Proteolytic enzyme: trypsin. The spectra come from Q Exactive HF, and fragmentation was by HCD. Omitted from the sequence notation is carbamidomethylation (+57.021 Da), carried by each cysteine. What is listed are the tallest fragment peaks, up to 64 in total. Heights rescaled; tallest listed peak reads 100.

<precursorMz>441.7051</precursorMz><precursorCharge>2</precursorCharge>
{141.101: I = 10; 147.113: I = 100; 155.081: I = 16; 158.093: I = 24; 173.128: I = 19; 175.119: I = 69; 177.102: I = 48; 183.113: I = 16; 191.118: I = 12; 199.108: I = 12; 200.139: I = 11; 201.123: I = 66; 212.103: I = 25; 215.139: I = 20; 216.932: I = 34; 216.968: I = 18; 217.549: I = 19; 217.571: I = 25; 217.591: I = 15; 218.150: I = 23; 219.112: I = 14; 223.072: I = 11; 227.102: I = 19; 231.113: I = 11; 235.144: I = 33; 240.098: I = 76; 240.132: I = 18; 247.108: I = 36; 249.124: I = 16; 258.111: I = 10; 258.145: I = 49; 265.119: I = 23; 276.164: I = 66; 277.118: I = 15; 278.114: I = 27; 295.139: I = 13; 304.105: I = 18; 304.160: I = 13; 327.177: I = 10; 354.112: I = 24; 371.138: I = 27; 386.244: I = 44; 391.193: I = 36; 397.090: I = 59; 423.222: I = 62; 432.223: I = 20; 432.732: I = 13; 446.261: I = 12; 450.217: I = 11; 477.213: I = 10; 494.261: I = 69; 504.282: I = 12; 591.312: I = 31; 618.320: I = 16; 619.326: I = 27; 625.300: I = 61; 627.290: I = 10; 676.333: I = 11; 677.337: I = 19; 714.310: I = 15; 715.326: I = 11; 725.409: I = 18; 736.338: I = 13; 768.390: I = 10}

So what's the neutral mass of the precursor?
Applying (m/z − 1.00728) × 2 yields 881.396 Da.

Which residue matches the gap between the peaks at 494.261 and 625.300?
Between the peaks lies a gap of 131.039, matching methionine (M), for which the residue mass is 131.040.

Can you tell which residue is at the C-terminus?
Lysine (K)

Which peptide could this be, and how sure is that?
EQMAFEK
Confidence: 0.90

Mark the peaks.
147.113 y1, 240.098 b2-H2O, 494.261 y4, 423.222 y3, 625.300 y5, 258.145 y2-H2O, 371.138 b3-H2O, 736.338 y6-NH3, 258.111 b2

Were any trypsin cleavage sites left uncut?
Missed sites: 0.

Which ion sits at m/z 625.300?
The m/z 625.300 peak is y5, meaning the last 5 residues (MAFEK), charge 1+.

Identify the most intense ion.
Identity of m/z 147.113: y1 - the last residue (K), charge 1+.